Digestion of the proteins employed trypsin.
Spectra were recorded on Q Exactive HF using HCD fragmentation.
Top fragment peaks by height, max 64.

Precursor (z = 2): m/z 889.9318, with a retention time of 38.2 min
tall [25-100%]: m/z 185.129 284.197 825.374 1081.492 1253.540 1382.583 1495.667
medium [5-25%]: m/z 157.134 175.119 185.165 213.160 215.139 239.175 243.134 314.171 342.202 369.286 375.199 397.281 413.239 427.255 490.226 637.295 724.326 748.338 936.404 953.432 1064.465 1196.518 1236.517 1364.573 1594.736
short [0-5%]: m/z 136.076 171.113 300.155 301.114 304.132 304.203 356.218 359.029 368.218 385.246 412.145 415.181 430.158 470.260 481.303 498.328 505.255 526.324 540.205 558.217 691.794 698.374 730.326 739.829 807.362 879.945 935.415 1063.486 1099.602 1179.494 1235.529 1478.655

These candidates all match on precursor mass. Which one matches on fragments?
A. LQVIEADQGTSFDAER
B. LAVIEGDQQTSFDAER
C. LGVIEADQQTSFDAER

Select B (LAVIEGDQQTSFDAER).

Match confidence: 99%
What each peak is: {"y11": 1253.540, "y12": 1382.583, "b3": 284.197, "b2": 185.129, "y7": 825.374, "y13": 1495.667, "y9": 1081.492, "y3": 375.199, "y8": 953.432, "y6": 724.326, "y10": 1196.518, "AVIE internal": 413.239, "VI-CO internal": 185.165, "y1": 175.119, "y12-H2O": 1364.573, "a4": 369.286, "y4": 490.226, "VI internal": 213.160, "a2": 157.134, "IE internal": 243.134, "y5": 637.295, "y9-NH3": 1064.465, "b4": 397.281, "y13++": 748.338, "y11-NH3": 1236.517, "y14": 1594.736, "VIE internal": 342.202, "IE-CO internal": 215.139, "y8-NH3": 936.404, "b5": 526.324, "y13-NH3++": 739.829, "IEGD internal": 415.181, "y12++": 691.794, "IEG internal": 300.155, "y11-H2O": 1235.529, "y8-H2O": 935.415, "b7": 698.374, "AV internal": 171.113, "y9-H2O": 1063.486, "a5": 498.328, "GDQ internal": 301.114, "y10-NH3": 1179.494, "EGDQ internal": 430.158, "y7-H2O": 807.362}